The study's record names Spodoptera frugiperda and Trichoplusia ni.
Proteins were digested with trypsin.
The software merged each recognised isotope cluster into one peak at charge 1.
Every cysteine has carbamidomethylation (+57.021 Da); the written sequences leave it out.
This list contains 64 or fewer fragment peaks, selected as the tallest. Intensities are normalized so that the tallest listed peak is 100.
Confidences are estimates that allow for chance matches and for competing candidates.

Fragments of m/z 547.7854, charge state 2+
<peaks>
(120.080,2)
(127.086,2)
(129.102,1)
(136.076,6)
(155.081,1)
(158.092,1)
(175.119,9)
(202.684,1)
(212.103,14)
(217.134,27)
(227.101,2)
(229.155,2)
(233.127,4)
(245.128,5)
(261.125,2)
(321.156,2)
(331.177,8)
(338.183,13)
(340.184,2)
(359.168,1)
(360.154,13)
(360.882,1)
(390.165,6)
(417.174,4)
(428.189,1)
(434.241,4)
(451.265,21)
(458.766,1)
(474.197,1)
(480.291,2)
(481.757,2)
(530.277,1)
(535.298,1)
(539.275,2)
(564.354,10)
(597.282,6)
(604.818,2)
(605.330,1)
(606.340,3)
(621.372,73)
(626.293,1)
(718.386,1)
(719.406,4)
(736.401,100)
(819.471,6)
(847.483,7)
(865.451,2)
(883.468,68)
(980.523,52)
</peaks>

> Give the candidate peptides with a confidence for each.
GGPFDGILYR
Assignment confidence: 0.99

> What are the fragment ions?
120.080 -> F immonium | 127.086 -> internal-GP-CO | 136.076 -> Y immonium | 155.081 -> internal-GP | 158.092 -> y1-NH3 | 175.119 -> y1 | 212.103 -> b3 | 217.134 -> internal-PF-CO | 245.128 -> internal-PF | 321.156 -> y2-NH3 | 331.177 -> a4 | 338.183 -> y2 | 359.168 -> b4 | 360.154 -> internal-PFD | 417.174 -> internal-GPFD | 434.241 -> y3-NH3 | 451.265 -> y3 | 474.197 -> b5 | 481.757 -> y8-H2O++ | 539.275 -> precursor-NH3++ | 564.354 -> y4 | 621.372 -> y5 | 626.293 -> b7-H2O | 718.386 -> y6-H2O | 736.401 -> y6 | 865.451 -> y7-H2O | 883.468 -> y7 | 980.523 -> y8